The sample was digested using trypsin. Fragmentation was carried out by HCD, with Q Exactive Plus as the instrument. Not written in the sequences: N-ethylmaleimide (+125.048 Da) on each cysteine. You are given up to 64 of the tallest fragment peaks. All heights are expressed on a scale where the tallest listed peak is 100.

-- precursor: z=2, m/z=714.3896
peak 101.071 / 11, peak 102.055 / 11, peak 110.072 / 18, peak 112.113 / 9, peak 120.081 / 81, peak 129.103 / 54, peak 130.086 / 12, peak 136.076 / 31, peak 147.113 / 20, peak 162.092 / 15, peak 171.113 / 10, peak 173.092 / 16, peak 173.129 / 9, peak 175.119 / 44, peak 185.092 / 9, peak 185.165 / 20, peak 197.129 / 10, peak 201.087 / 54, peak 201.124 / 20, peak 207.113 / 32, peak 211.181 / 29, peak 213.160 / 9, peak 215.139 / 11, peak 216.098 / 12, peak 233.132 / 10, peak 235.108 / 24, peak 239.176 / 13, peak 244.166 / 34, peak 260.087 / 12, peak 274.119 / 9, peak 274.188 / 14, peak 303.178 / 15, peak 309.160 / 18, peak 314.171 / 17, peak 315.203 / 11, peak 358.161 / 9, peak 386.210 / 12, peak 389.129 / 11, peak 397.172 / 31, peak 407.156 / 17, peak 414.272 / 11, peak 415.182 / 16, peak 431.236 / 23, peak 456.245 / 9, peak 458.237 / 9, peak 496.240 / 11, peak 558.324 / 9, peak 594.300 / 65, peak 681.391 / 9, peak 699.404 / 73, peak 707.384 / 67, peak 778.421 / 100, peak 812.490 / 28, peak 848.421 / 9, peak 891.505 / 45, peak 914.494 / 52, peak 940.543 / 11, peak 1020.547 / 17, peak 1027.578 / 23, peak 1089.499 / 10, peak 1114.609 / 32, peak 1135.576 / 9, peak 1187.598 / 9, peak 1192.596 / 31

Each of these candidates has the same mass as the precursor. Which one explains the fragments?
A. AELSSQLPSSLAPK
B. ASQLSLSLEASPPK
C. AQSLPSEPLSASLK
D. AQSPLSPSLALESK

Candidate A, AELSSQLPSSLAPK. Matched b and y ions stand at 10 for A, 2 for B, 1 for C and 1 for D.

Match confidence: very high, 99%
Fragment assignments:
147.11	y1
244.17	y2
315.20	y3
699.40	y7
812.49	y8
940.54	y9
1027.58	y10
1114.61	y11
201.09	b2
314.17	b3
129.10	y1-H2O
130.09	y1-NH3
681.39	y7-H2O
173.09	a2
456.25	internal PSSLA
101.07	imm Q
102.06	imm E
Another precursor seems to contribute: FSGDELALYQQR, charge 2, m/z 713.85; its peaks: y1 175.12, b2 235.11, y2 303.18, b4 407.16, y3 431.24, y4 594.30, y5 707.38, y6 778.42, y7 891.51, y8 1020.55, y9 1135.58, y10 1192.60